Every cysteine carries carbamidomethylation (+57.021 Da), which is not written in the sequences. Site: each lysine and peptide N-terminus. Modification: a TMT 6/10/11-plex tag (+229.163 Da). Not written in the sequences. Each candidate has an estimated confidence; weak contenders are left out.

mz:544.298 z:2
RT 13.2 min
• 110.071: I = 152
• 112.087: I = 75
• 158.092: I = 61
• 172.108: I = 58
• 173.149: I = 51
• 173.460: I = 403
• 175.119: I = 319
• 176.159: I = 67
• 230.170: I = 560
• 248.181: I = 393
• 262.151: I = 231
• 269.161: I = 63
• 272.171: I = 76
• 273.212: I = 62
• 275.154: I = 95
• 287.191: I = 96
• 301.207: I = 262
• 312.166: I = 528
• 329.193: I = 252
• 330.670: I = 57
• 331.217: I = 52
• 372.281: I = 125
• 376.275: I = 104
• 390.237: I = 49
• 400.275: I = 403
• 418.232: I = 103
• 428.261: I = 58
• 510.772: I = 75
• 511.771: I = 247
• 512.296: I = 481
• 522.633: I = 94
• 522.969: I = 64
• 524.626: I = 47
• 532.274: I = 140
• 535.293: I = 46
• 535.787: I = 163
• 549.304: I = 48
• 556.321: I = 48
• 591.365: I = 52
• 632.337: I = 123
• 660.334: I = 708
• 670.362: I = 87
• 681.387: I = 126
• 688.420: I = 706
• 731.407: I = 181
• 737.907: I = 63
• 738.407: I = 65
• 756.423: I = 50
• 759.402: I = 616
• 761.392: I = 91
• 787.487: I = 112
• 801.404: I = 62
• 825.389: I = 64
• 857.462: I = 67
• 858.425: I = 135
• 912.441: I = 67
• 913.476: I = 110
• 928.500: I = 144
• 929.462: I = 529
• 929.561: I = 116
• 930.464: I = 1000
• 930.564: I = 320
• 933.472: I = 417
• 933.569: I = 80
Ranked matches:
  GMNQVPGR	99%
Modifications: only the fixed ones
Formula: C42[13C]4H79N14[15N]O13S
Monoisotopic mass: 1086.5807 Da
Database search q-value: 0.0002
Source protein: WD repeat-containing protein 91 (WDR91, A4D1P6)
Organism: Homo sapiens
Observed mass: 1086.581 Da
Residues whose order the peaks leave open: P6-G7
Peaks accounted for:
m/z 660.334: b4
m/z 759.402: b5
m/z 230.170: tag ion
m/z 312.166: y3-NH3
m/z 175.119: y1
m/z 329.193: y3
m/z 731.407: a5
m/z 535.787: p-NH3 2+
m/z 532.274: b3
m/z 632.337: a4
m/z 913.476: b7
m/z 418.232: b2
m/z 287.191: b1
m/z 670.362: y6
m/z 112.087: Imm-R-NH3
m/z 801.404: y7
m/z 158.092: y1-NH3
m/z 428.261: y4
m/z 390.237: a2
m/z 556.321: y5
m/z 535.293: p-H2O 2+

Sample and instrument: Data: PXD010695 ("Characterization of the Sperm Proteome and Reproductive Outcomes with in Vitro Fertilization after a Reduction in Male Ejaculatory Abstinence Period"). The sample analysed here came from Homo sapiens. Sample conditions: material: sperm from semen; clinical group: normal. Enzyme used for proteolysis: trypsin. Data were collected with HCD fragmentation on Orbitrap Fusion.